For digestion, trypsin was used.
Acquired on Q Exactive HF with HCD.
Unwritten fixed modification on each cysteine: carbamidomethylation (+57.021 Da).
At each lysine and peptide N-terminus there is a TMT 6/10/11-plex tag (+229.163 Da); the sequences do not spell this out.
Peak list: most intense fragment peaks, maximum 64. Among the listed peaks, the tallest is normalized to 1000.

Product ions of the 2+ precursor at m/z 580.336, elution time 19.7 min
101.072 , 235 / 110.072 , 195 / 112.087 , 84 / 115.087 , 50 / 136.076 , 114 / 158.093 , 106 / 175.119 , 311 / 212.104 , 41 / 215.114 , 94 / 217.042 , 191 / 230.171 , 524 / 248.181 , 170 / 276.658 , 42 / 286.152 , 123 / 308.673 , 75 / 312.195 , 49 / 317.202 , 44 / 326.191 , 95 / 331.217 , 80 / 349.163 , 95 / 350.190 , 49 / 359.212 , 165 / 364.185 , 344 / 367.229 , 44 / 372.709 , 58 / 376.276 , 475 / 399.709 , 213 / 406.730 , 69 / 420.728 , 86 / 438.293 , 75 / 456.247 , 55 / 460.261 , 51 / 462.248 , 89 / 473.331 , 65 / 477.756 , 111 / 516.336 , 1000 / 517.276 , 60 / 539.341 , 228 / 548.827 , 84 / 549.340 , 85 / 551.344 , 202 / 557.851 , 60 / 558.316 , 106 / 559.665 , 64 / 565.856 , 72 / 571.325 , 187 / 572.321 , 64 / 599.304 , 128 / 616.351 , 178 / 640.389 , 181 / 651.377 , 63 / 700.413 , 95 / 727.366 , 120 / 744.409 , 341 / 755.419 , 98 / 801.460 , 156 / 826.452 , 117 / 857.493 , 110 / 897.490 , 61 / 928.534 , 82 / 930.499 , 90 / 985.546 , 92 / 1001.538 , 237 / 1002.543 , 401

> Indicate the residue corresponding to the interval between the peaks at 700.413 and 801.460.
The gap equals 101.047 and corresponds to threonine (T), which has a residue mass of 101.048.

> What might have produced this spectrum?
ETGVQIAGR 99%

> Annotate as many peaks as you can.
101.072	immonium Q
112.087	immonium R-NH3
158.093	y1-NH3
175.119	y1
215.114	y2-NH3
230.171	tag ion
286.152	y3-NH3
331.217	a1
359.212	b1
460.261	b2
517.276	b3
571.325	prec-H2O(2+)
616.351	b4
700.413	y7
744.409	b5
801.460	y8
857.493	b6
928.534	b7
985.546	b8

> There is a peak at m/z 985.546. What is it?
m/z 985.546 is assigned as b8, that is, the first 8 residues (ETGVQIAG), charge 1+.

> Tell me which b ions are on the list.
b1, b2, b3, b4, b5, b6, b7 and b8.